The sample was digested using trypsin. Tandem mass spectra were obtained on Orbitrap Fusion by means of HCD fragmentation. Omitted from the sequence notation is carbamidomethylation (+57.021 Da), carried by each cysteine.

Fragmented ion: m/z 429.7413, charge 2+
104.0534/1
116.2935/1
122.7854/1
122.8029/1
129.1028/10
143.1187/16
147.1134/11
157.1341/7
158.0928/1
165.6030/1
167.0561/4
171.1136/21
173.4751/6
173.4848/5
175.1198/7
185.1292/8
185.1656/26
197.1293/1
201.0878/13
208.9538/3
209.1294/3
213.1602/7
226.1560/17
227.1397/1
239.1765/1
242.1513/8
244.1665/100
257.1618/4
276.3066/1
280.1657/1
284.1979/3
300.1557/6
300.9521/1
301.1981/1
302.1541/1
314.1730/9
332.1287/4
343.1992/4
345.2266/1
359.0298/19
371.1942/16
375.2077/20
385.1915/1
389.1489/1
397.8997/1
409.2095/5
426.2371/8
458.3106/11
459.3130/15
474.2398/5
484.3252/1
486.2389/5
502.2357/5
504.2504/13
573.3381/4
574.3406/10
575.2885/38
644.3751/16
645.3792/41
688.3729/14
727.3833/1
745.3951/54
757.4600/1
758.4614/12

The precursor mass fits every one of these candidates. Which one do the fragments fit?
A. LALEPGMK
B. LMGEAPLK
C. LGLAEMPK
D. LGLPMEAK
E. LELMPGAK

LGLAEMPK, candidate C. Matched ions (b and y): 3 for A, 4 for B, 9 for C, 6 for D and 2 for E.

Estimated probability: 99%
Assignments:
y1+ 147.11
y2+ 244.17
y3+ 375.21
y4+ 504.25
y5+ 575.29
y6+ 688.37
y7+ 745.40
b2+ 171.11
b3+ 284.20
y1-H2O+ 129.10
y2-H2O+ 226.16
y2-NH3+ 227.14
y4-H2O+ 486.24
y7-H2O+ 727.38
a2+ 143.12
LA-CO internal 157.13
LA internal 185.13
AE internal 201.09
GLA internal 242.15
LAE internal 314.17
AEM internal 332.13
GLAE internal 371.19
immonium M 104.05
Probable second peptide in the scan: VLADLAVR/2 at m/z 428.77, with y1+ 175.12, b2+ 213.16, y3+ 345.23, y4+ 458.31, y5+ 573.34, y6+ 644.38, y7+ 757.46